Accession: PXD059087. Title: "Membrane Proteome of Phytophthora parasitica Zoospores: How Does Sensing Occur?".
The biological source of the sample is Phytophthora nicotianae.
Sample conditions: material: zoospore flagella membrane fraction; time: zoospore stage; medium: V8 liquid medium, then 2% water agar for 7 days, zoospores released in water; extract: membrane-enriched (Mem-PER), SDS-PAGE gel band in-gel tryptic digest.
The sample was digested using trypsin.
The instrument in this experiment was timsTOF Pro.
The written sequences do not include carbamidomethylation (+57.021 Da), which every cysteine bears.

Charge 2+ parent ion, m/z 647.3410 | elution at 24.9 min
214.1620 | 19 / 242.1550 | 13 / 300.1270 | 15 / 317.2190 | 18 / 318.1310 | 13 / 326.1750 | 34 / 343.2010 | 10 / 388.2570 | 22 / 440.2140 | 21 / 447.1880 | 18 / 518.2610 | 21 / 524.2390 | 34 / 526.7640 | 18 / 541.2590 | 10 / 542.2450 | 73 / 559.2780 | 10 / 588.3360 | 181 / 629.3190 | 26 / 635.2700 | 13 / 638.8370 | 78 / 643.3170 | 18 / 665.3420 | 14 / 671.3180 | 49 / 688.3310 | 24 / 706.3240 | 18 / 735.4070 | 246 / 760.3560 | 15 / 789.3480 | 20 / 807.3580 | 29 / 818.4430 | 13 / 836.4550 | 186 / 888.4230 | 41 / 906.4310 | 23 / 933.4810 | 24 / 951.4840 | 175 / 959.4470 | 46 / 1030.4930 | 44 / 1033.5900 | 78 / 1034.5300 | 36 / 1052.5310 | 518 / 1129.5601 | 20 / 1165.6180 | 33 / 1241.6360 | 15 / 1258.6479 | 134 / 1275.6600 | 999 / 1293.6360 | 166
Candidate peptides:
#1 QITDTFAEAAVK [near certain, 99%]
Modified residues: none | Formula: C57H92N14O20 | Monoisotopic mass: 1292.6612 Da | Error: +4.8 ppm | Explained intensity: 54% | Bond coverage: 8 of 11 | Measured neutral mass: 1292.667 Da | Residues whose order the peaks leave open: A7-E8, A10-K12
Ion assignments:
317.22 → y3
318.13 → int(TDT)
326.18 → b3-NH3
343.20 → b3
388.26 → y4
440.21 → b4-H2O
518.26 → y10-NH3++
526.76 → y10++
541.26 → b5-H2O
542.25 → b5-NH3
559.28 → b5
588.34 → y6
638.84 → parent-NH3++
688.33 → b6-H2O
735.41 → y7
760.36 → b7-NH3
818.44 → y8-H2O
836.46 → y8
888.42 → b8-H2O
906.43 → b8
933.48 → y9-H2O
951.48 → y9
959.45 → b9-H2O
1030.49 → b10-H2O
1034.53 → y10-H2O
1052.53 → y10
1129.56 → b11-H2O
1165.62 → y11